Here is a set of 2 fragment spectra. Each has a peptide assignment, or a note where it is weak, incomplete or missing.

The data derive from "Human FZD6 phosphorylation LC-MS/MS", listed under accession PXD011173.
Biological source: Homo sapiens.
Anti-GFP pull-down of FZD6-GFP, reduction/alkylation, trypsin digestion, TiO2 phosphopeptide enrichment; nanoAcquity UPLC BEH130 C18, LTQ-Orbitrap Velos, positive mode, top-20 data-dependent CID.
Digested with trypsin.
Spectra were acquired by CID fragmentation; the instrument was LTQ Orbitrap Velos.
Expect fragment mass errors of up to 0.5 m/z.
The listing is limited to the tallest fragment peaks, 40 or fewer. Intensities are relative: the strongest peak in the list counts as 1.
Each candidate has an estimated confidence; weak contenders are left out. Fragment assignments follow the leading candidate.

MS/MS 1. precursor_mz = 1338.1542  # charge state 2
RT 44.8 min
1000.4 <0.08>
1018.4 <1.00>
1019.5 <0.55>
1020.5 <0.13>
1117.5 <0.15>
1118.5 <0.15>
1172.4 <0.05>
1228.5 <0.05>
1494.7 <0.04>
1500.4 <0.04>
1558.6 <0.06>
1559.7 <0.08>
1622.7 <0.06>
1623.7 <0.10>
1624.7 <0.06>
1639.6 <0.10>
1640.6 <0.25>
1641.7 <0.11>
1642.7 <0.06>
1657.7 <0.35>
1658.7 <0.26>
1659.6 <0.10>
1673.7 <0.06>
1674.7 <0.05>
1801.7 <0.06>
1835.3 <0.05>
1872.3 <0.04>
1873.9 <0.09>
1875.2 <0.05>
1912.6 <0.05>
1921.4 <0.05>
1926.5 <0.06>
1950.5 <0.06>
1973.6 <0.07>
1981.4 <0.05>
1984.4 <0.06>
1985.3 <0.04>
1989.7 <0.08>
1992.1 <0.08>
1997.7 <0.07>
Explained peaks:
- 1018.4: y(10)+
- 1117.5: y(11)+
- 1673.7: y(16)+
- 1801.7: y(17)+
- 1558.6: b(15)+
- 1657.7: b(16)+
- 1000.4: y(10)-H2O+
- 1228.5: y(12)-NH3+
- 1639.6: b(16)-H2O+
- 1640.6: b(16)-NH3+
- 1019.5: y(10)+ iso1
- 1641.7: b(16)-NH3+ iso1
- 1658.7: b(16)+ iso1
- 1674.7: y(16)+ iso1
Rank 1: SDITDTGLAQSNNLQVPSSSEPSSLK
Chance of being right: 0.60

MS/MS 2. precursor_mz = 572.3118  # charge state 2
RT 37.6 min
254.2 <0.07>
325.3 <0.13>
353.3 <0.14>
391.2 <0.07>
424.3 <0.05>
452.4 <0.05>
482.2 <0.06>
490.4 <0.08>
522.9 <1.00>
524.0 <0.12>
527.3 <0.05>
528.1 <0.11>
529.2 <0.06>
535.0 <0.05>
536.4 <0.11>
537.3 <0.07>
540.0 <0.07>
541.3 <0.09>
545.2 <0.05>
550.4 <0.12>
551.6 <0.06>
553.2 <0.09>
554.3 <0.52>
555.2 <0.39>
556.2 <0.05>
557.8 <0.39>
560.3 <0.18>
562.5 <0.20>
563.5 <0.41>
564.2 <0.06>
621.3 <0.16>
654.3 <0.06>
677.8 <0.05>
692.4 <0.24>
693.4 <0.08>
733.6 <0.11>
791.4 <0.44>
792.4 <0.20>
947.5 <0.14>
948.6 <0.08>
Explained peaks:
- 490.4: y(4)+
- 791.4: y(7)+
- 254.2: b(2)+
- 353.3: b(3)+
- 424.3: b(4)+
- 654.3: b(6)+
- 527.3: a(5)+
- 325.3: a(3)+ or y(3)-H2O+
- 563.5: p-H2O++
- 792.4: y(7)+ iso1
Rank 1: RPVAMVM(+15.99)PAR
Chance of being right: 0.95
Error: +3.3 ppm | Explained intensity: 25%